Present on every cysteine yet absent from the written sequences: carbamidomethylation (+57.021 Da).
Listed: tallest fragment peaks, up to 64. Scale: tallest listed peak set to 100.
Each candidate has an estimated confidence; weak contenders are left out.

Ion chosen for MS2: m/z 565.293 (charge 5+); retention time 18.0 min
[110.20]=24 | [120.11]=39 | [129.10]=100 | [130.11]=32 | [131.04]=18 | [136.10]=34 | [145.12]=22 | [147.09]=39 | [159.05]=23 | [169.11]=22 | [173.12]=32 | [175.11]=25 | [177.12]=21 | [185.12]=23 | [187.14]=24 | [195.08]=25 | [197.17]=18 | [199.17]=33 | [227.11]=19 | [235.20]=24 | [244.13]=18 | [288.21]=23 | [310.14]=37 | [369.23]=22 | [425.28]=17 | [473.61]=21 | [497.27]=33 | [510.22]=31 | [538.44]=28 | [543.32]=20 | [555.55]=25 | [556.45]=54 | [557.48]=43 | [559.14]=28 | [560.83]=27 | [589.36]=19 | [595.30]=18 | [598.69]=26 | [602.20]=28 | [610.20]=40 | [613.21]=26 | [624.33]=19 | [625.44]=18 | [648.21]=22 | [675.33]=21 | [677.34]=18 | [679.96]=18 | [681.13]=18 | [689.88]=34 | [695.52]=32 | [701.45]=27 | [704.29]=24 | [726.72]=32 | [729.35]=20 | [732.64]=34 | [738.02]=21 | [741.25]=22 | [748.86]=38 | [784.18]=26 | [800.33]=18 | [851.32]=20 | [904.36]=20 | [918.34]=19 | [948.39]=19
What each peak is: 175.11 is y1, 675.33 is y5, 948.39 is y8, 543.32 is y9++, 738.02 is y12++, 173.12 is b2, 497.27 is b5, 610.20 is b6, 145.12 is a2, 110.20 is imm(H), 136.10 is imm(Y)
Top candidate: TAKPVIQDDADGHLIYHTGDILHHR 99%
Mods: none; Elemental formula: C124H192N38O38; Calculated mass: 2821.4260 Da; Backbone bonds with an ion: 8 of 24; Order not fixed by the main ion series: T1-A2, K3-V5, Q7-H13, L14-Y16, T18-D20, I21-H24

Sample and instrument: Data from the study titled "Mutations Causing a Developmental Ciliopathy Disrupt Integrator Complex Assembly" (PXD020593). Organisms in this study: Drosophila melanogaster and Homo sapiens. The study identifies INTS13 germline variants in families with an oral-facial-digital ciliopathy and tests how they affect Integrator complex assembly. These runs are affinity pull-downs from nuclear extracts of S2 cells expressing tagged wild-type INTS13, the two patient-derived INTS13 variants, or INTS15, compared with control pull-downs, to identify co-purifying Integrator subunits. Sample conditions: strain: S2. Proteins were proteolysed with trypsin. Instrument | Orbitrap Fusion. Fragment m/z values are accurate only to about 0.5.